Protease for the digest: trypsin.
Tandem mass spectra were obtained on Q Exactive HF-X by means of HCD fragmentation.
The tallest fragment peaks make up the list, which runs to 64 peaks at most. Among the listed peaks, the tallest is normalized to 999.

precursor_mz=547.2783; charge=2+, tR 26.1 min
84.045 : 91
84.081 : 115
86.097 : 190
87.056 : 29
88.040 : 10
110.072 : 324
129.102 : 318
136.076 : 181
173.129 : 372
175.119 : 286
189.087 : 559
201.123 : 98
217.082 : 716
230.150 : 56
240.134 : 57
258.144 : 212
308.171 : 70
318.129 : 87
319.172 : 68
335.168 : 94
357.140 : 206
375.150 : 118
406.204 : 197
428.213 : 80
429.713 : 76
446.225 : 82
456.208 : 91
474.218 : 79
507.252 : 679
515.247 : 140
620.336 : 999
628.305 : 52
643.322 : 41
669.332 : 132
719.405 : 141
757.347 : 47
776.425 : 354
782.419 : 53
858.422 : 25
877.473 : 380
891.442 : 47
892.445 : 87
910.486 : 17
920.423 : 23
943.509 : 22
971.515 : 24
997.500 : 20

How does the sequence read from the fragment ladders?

The neutral mass calculated from the precursor m/z 547.2783 and charge 2+ is 1092.542 Da.

Stepping through the y ions from the C-terminus, beginning from water plus a proton (19.018):
y1 175.119: +156.101 = R
y3 319.172: +144.053 = a gap consistent with G + S
y4 406.204: +87.032 = S
y5 507.252: +101.048 = T
y6 620.336: +113.084 = L/I
y7 719.405: +99.069 = V
y8 776.425: +57.020 = G
y9 877.473: +101.048 = T
Subtracting the last y ion from MH+: 216.08 = a gap consistent with C + L/I, or D + T, or E + S

b series, reading in from the N-terminus, initial value a proton (1.007):
b2 217.082: +216.075 = a gap consistent with C + L/I, or D + T, or E + S
b3 318.129: +101.047 = T
b4 375.150: +57.021 = G
b5 474.218: +99.068 = V

Reading, N- to C-terminus: [216.075]TGVLTS[144.053]R (unresolved stretches are given as masses). L stands for leucine or isoleucine, which have the same mass.

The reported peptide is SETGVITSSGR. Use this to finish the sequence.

The gap of 216.075 is SE, calculated 216.075.
The gap of 144.053 is SG, calculated 144.053.
Its calculated mass is 1092.541 Da, and the precursor gives 1092.542.

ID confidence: 0.99
Peak labels: 84.045 = E-H2O immonium; 86.097 = L/I immonium; 175.119 = y1; 189.087 = a2; 217.082 = b2; 240.134 = int TGV-H2O; 258.144 = int TGV; 318.129 = b3; 319.172 = y3; 357.140 = b4-H2O; 375.150 = b4; 406.204 = y4; 446.225 = a5; 456.208 = b5-H2O; 474.218 = b5; 507.252 = y5; 620.336 = y6; 719.405 = y7; 776.425 = y8; 877.473 = y9